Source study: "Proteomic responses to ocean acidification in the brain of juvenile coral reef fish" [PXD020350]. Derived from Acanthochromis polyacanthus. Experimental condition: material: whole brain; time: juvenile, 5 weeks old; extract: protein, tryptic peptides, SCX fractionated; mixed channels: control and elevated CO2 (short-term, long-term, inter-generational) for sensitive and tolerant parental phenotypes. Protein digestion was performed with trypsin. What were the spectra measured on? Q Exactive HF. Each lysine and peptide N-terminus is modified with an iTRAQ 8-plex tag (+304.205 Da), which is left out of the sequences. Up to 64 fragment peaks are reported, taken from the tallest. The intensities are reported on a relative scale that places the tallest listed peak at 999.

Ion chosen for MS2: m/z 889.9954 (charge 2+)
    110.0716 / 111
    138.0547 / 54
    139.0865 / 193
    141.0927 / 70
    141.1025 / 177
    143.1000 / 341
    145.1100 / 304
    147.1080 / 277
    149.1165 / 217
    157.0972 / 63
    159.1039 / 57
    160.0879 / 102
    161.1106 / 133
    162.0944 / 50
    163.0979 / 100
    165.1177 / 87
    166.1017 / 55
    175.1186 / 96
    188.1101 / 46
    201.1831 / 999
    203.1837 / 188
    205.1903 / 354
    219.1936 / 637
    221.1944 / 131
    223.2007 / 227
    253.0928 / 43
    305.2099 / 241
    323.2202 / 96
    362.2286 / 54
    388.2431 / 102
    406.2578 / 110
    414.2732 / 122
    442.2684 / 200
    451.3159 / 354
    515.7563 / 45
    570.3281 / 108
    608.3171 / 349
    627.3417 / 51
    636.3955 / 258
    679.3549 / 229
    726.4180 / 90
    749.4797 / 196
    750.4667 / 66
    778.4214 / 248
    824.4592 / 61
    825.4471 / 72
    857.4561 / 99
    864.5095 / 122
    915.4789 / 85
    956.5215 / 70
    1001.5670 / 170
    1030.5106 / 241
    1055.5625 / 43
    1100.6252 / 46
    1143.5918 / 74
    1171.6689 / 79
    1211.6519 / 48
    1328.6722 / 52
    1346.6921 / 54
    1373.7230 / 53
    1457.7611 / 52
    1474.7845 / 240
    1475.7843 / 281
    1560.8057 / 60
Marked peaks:
ion	m/z
y1 +K	451.3159
y3 +GQ	636.3955
y4 +I	749.4797
y5 +D	864.5095
y6 +H	1001.5670
y7 +V	1100.6252
y8 +A	1171.6689
y10 +SD	1373.7230
b1 +T	406.2578
b3 +SD	608.3171
b4 +A	679.3549
b5 +V	778.4214
b6 +H	915.4789
b7 +D	1030.5106
b7++	515.7563
b8 +I	1143.5918
b10 +GQ	1328.6722
imm H	110.0716
whole tag	305.2099
Match: TSDAVHDIGQK [0.99]
Mods: only the fixed ones
Chemical formula: C62[13C]14H127N21[15N]2O25
Theoretical neutral mass: 1777.9784 Da
Mass error: -1.2 ppm
Bond coverage: 8 of 10
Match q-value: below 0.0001
Taxon: Acanthochromis polyacanthus
Neutral mass: 1777.976 Da
Order taken from the database: S2-D3, G9-Q10